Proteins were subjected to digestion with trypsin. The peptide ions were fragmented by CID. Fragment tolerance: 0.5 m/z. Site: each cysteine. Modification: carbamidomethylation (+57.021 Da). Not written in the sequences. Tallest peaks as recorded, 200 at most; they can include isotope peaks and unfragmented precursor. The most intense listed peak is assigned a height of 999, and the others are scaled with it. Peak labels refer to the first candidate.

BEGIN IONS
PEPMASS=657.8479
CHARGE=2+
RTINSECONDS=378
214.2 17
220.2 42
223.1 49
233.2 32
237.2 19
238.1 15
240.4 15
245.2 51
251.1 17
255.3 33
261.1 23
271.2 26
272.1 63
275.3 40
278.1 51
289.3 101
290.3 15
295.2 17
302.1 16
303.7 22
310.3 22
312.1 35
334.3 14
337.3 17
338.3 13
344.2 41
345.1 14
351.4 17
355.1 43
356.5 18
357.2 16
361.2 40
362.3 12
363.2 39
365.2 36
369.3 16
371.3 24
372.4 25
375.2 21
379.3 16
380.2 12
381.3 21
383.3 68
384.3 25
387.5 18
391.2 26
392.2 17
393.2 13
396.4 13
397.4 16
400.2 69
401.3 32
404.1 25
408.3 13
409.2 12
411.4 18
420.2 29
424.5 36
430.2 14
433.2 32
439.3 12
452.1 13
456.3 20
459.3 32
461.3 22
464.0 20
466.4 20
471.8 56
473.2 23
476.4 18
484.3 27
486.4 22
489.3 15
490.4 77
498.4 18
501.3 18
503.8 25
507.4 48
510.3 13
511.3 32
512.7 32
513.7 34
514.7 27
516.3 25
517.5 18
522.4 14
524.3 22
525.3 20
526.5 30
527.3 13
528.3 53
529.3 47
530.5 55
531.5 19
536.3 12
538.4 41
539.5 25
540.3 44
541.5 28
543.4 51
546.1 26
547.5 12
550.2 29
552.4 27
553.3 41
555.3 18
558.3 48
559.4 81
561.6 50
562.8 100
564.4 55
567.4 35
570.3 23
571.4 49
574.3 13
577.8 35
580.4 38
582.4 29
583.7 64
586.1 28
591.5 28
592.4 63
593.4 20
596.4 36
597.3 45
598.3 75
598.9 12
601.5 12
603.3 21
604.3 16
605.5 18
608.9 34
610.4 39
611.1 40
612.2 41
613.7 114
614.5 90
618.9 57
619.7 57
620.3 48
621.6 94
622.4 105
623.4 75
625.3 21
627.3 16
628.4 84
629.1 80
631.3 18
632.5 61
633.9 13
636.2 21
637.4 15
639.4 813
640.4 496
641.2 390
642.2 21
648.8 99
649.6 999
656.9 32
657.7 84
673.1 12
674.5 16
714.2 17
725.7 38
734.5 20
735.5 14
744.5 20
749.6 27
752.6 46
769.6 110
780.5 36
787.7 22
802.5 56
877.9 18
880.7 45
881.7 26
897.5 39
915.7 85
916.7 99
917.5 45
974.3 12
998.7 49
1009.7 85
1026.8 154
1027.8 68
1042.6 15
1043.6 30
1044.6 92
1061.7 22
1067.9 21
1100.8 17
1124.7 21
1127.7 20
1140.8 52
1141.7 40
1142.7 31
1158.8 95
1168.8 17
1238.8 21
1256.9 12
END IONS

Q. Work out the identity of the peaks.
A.
289.3,y2 +NR
802.5,y6
915.7,y7 +L
1044.6,y8 +E
1158.8,y9 +N
769.6,b6
1026.8,b8 +QE
383.3,b3-NH3
1009.7,b8-NH3
372.4,a3
648.8,precursor-H2O++
384.3,b3-NH3 iso1
1027.8,b8 iso1

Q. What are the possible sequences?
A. {"RNELQKQENR": "99%"}

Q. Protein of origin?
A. Ribonuclease Y (rny, O31774), residues 81 to 90.

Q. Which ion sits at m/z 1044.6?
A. That peak, m/z 1044.6, is y8: the last 8 residues (ELQKQENR), charge 1+.

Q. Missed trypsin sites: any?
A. n = 2; after R1 and K6.

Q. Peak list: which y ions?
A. y2, y6, y7, y8 and y9.